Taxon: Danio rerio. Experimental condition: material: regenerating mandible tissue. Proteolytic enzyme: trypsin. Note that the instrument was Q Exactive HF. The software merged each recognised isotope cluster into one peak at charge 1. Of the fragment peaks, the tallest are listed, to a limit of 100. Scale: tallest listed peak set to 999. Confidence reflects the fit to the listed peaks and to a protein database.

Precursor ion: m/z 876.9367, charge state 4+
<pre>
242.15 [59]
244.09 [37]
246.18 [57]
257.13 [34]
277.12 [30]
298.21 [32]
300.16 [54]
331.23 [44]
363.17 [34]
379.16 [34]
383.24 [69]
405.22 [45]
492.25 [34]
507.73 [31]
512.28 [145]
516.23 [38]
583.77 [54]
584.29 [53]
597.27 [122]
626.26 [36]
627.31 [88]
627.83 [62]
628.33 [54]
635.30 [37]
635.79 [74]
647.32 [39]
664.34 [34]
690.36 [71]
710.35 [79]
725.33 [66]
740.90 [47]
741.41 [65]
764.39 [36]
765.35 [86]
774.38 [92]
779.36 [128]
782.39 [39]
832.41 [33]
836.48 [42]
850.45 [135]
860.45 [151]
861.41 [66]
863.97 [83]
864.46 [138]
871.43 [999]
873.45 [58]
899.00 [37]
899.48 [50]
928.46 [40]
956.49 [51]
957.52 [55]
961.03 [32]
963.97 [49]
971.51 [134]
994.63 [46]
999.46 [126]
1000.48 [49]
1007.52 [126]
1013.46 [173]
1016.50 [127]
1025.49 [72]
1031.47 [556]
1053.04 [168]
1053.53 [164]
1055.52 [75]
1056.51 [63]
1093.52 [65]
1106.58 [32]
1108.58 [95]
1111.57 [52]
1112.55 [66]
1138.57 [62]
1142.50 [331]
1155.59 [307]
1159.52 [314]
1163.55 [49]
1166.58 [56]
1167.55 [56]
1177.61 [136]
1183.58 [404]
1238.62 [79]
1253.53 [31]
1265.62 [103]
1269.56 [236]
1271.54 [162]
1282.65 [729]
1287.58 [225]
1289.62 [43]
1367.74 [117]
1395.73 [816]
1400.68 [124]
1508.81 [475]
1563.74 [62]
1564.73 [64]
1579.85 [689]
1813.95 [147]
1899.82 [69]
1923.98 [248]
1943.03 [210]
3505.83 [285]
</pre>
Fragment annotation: 871.43 y7+; 1395.73 b12+; 1282.65 b11+; 1579.85 b14+; 1031.47 y8+; 1508.81 b13+; 1183.58 b10+; 1142.50 y9-NH3+; 1159.52 y9+; 1155.59 a10+; 1923.98 b17-H2O+; 1269.56 y10-H2O+; 1287.58 y10+; 1013.46 b8+; 1053.04 b18++; 1813.95 b16+; 512.28 y4+; 971.51 b17++; 1400.68 y11+; 1367.74 a12+; 1265.62 b11-NH3+; 774.38 y6+; 627.31 y5+; 863.97 b15++; 1055.52 y17++; 383.24 y3+; 725.33 internal PFDEHV; 1563.74 y12+; 242.15 internal LQ; 246.18 y2+; 300.16 internal LGE; 583.77 b10-NH3++; 516.23 y8++; 635.30 y10-H2O++; 626.26 internal PFDEH; 492.25 internal SQYL; 257.13 internal QQ; 363.17 internal FSQ; 379.16 internal SQY; 298.21 internal LIA; 507.73 y8-NH3++
First choice: DLGEEHFK(+57.02)GLVLIAFSQYLQQC(+57.02)PFDEHVK (35%); else (+57.02)-DLGEEHFKGLVLIAFSQYLQQC(+57.02)PFDEHVK (15%); else DLGEEH(+57.02)FKGLVLIAFSQYLQQC(+57.02)PFDEHVK (10%); else D(+57.02)LGEEHFKGLVLIAFSQYLQQC(+57.02)PFDEHVK (5%); else anything else (35%)
These differ only in where the modification sits.
Observed mass: 3503.718 Da